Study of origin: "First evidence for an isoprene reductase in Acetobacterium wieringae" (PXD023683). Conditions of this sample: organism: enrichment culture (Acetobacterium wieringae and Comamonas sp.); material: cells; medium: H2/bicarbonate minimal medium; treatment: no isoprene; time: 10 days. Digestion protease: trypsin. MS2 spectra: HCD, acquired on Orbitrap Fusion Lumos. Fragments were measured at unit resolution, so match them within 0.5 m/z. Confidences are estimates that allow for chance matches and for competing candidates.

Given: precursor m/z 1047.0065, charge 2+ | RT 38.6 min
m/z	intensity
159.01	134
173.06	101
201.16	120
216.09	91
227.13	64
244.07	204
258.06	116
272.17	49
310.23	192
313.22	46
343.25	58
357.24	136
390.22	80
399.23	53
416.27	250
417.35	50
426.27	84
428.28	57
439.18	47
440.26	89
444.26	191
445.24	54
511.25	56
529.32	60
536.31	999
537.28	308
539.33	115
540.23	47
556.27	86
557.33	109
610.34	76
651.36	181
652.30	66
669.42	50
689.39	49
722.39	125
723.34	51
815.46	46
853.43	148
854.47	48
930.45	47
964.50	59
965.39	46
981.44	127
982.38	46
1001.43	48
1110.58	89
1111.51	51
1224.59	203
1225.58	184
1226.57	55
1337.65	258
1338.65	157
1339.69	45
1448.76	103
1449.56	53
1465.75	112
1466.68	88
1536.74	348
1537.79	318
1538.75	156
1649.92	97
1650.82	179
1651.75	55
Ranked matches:
1. TVGWIAQLNEQMADPEYK, probability 0.99
Mods: none; Calculated mass: 2091.9935 Da; Bond coverage: 15 of 17; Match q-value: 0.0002
Fragment assignments: {"310.23": "y2+", "439.18": "y3+", "536.31": "y4+", "651.36": "y5+", "722.39": "y6+", "853.43": "y7+", "981.44": "y8+", "1110.58": "y9+", "1224.59": "y10+", "1337.65": "y11+", "669.42": "y11++", "1465.75": "y12+", "1536.74": "y13+", "1649.92": "y14+", "201.16": "b2+", "258.06": "b3+", "444.26": "b4+", "557.33": "b5+", "964.50": "y8-NH3+", "1448.76": "y12-NH3+", "426.27": "b4-H2O+", "539.33": "b5-H2O+", "610.34": "b6-H2O+", "173.06": "a2+", "416.27": "a4+", "529.32": "a5+", "159.01": "imm. W", "445.24": "b4+ isotope", "537.28": "y4+ isotope", "540.23": "b5-H2O+ isotope", "652.30": "y5+ isotope", "723.34": "y6+ isotope", "854.47": "y7+ isotope", "965.39": "y8-NH3+ isotope", "982.38": "y8+ isotope", "1111.51": "y9+ isotope", "1225.58": "y10+ isotope", "1338.65": "y11+ isotope", "1449.56": "y12-NH3+ isotope", "1466.68": "y12+ isotope", "1537.79": "y13+ isotope"}